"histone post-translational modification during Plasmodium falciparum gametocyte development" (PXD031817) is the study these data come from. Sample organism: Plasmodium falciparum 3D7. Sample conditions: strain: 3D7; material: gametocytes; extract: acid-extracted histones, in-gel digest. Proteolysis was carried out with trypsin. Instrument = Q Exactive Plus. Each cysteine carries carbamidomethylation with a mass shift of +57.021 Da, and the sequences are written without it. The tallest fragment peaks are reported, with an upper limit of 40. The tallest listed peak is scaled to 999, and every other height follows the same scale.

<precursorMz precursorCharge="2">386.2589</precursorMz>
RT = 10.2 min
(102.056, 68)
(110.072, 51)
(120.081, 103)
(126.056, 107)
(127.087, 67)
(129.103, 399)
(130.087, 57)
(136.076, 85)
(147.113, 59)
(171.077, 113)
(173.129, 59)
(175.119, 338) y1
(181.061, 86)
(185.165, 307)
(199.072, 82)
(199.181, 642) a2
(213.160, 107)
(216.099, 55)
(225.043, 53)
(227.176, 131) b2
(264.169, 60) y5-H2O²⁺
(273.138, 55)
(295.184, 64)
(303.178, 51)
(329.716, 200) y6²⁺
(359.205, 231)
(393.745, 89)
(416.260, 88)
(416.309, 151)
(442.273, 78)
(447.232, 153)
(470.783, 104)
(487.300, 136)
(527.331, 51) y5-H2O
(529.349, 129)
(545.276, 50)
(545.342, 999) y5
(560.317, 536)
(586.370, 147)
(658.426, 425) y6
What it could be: {"LLGLISR": 0.10, "LIGLISR": 0.10, "LLGLLSR": 0.10, "LIGLLSR": 0.10, "another sequence or form": 0.60}
Mass alone cannot separate the I and L versions.